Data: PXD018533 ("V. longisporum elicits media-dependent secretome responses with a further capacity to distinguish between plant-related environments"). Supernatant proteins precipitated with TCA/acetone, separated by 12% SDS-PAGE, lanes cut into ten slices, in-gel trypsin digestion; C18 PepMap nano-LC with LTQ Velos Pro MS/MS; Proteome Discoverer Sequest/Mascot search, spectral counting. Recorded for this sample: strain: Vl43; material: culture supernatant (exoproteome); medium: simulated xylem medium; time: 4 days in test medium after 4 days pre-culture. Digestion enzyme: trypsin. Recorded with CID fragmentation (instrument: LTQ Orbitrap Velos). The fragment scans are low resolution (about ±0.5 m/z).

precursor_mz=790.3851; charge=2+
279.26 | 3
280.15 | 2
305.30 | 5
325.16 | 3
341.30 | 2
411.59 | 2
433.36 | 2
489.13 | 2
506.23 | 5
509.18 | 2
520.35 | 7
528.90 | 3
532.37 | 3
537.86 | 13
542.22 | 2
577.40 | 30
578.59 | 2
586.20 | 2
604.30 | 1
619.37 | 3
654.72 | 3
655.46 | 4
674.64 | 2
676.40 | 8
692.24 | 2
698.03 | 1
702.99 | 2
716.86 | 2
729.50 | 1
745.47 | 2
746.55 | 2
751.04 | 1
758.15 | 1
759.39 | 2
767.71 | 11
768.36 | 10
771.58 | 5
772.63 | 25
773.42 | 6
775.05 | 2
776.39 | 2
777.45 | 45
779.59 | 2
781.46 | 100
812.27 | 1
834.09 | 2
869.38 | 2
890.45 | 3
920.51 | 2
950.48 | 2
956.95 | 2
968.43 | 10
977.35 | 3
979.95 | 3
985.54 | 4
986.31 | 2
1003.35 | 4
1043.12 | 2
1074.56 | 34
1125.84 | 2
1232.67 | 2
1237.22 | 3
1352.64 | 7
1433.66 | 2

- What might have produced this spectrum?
  QVDM[+31.9898]PSITVGSQTGK
Estimated probability: 90%

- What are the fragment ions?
  305.30 is y_3+ | 433.36 is y_4+ | 520.35 is y_5+ | 577.40 is y_6+ | 676.40 is y_7+ | 777.45 is y_8+ | 890.45 is y_9+ | 1074.56 is y_11+ | 537.86 is y_11++ | 619.37 is y_12++ | 1352.64 is y_13+ | 506.23 is b_4+ | 1433.66 is b_14+ | 759.39 is y_8-H2O+ | 325.16 is b_3-H2O+ | 586.20 is b_5-NH3+ | 985.54 is b_9-H2O+ | 781.46 is parent-H2O++ | 578.59 is y_6+ isotope

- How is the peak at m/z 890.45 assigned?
  m/z 890.45 is assigned as y_9+, that is, the last 9 residues (ITVGSQTGK), charge 1+.

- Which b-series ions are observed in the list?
  b4 and b14.